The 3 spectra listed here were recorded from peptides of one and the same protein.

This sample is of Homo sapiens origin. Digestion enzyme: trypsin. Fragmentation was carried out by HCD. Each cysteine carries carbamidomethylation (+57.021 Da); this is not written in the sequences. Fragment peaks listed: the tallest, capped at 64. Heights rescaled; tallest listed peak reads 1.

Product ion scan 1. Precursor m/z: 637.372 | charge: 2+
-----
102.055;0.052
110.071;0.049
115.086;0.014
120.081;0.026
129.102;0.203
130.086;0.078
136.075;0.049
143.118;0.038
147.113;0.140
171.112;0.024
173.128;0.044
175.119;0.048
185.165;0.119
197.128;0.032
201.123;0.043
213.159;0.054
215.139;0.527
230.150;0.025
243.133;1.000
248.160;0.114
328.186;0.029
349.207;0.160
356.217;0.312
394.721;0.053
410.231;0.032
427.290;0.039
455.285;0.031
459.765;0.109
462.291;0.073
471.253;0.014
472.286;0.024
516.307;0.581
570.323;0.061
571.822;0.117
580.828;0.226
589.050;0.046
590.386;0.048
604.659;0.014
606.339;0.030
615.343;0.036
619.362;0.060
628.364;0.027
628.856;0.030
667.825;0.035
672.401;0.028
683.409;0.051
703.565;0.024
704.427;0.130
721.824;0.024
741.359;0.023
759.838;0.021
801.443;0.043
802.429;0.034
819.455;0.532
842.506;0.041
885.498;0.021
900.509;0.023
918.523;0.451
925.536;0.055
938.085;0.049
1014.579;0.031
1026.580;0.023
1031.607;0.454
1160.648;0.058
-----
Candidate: LELVDNKITTK - 0.99
Ion assignments: 102.055 [Imm-E], 129.102 [y_1-H2O], 130.086 [y_1-NH3], 147.113 [y_1], 185.165 [internal LV-CO], 213.159 [internal LV], 215.139 [a_2], 230.150 [y_2-H2O], 243.133 [b_2], 248.160 [y_2], 328.186 [internal LVD], 349.207 [y_3], 356.217 [b_3], 410.231 [y_7++], 427.290 [a_4], 455.285 [b_4], 459.765 [y_8++], 462.291 [y_4], 471.253 [internal DNKI], 516.307 [y_9++], 571.822 [y_10-H2O++], 580.828 [y_10++], 590.386 [y_5], 628.364 [precursor-H2O++], 628.856 [precursor-NH3++], 704.427 [y_6], 801.443 [y_7-H2O], 802.429 [y_7-NH3], 819.455 [y_7], 900.509 [y_8-H2O], 918.523 [y_8], 925.536 [b_8], 1014.579 [y_9-NH3], 1026.580 [b_9], 1031.607 [y_9], 1160.648 [y_10]

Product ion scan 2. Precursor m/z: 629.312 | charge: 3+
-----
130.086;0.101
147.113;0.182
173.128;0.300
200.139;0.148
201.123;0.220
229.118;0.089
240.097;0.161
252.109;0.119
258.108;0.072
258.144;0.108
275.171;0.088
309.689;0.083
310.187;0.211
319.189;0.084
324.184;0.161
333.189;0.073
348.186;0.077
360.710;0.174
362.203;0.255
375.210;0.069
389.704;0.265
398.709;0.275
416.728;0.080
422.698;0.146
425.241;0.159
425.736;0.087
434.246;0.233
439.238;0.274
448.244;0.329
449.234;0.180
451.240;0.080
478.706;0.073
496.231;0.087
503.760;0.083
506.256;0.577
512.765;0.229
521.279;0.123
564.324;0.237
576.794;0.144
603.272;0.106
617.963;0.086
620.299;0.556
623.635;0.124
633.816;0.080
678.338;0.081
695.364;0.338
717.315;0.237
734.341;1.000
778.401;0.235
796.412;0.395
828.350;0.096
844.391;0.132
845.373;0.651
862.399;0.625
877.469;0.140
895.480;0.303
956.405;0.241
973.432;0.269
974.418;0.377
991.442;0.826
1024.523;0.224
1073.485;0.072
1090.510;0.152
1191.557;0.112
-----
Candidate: AKHNLMTVEQNNGSSQK - 0.99
Ion assignments: 130.086 [y_1-NH3], 147.113 [y_1], 173.128 [internal TV-CO], 200.139 [b_2], 201.123 [internal TV], 229.118 [internal VE], 240.097 [internal EQ-H2O], 252.109 [internal HN], 258.108 [internal EQ], 258.144 [y_2-NH3], 275.171 [y_2], 319.189 [b_3-H2O], 348.186 [b_6++], 362.203 [y_3], 389.704 [b_7-H2O++], 398.709 [b_7++], 422.698 [y_8-H2O++], 439.238 [b_8-H2O++], 448.244 [b_8++], 449.234 [y_4], 451.240 [b_4], 496.231 [internal HNLM], 503.760 [b_9-H2O++], 506.256 [y_5], 512.765 [b_9++], 564.324 [b_5], 576.794 [b_10++], 603.272 [y_6-NH3], 620.299 [y_6], 623.635 [precursor-NH3+++], 633.816 [b_11++], 678.338 [b_6-NH3], 695.364 [b_6], 717.315 [y_7-NH3], 734.341 [y_7], 778.401 [b_7-H2O], 796.412 [b_7], 844.391 [y_8-H2O], 845.373 [y_8-NH3], 862.399 [y_8], 877.469 [b_8-H2O], 895.480 [b_8], 973.432 [y_9-H2O], 974.418 [y_9-NH3], 991.442 [y_9], 1024.523 [b_9], 1073.485 [y_10-NH3], 1090.510 [y_10], 1191.557 [y_11]

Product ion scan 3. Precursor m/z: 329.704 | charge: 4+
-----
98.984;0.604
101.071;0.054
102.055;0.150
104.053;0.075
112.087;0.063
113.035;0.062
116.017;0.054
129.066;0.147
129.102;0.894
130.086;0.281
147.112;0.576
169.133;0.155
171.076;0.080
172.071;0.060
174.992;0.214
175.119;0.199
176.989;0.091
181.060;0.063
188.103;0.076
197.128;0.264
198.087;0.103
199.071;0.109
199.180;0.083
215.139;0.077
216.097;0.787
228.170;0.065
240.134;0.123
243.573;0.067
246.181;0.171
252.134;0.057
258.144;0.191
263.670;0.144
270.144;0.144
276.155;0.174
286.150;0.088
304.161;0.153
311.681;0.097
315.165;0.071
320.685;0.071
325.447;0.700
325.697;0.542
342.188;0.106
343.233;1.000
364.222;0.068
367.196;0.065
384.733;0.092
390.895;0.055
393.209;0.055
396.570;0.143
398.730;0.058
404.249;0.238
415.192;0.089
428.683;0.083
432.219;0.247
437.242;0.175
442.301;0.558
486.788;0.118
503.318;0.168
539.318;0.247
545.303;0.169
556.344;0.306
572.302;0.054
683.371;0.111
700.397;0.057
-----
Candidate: KSKGGIEIVKEK - 0.99
Ion assignments: 102.055 [Imm-E], 129.102 [y_1-H2O], 130.086 [y_1-NH3], 147.112 [y_1], 258.144 [y_2-H2O], 276.155 [y_2], 325.447 [precursor-NH3++++], 325.697 [precursor-NH3++++ M+1], 342.188 [b_7-NH3++], 364.222 [y_6-H2O++], 396.570 [y_11+++], 398.730 [b_8-NH3++], 404.249 [y_3], 486.788 [y_9++], 503.318 [y_4], 683.371 [b_7-NH3], 700.397 [b_7]

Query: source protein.
Serine/threonine-protein kinase PRP4 homolog (PRP4K, Q13523).

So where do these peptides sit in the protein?
LELVDNKITTK (171-181), KSKGGIEIVKEK (200-211), AKHNLMTVEQNNGSSQK (609-625).

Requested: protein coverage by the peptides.
40 of 1007 residues covered (4%).